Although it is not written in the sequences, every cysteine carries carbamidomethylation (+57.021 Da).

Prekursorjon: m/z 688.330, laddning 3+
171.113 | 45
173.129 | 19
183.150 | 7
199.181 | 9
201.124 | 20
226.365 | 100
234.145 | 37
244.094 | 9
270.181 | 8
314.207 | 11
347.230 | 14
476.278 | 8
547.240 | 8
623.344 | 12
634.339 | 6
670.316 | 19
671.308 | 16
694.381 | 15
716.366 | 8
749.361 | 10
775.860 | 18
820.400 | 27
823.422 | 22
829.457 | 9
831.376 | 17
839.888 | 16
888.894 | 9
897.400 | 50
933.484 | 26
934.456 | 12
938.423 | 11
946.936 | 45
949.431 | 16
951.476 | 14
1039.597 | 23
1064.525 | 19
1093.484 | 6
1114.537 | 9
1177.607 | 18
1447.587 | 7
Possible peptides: unknown
Neutral mass: 2061.968 Da

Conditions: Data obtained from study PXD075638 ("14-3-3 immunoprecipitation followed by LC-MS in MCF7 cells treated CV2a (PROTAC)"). The analysed material came from Homo sapiens. Pan-14-3-3 antibody immunoprecipitation from 1 mg lysate on protein A/G magnetic beads, on-bead trypsin digestion, C18 desalting; nanoLC C18 50 cm, 68 min gradient, Orbitrap Exploris 480, DDA HCD positive mode. Recorded for this sample: strain: MCF7; material: cells; extract: pan-14-3-3 immunoprecipitation. Protein cleavage by trypsin. Instrument: Orbitrap Exploris 480, HCD.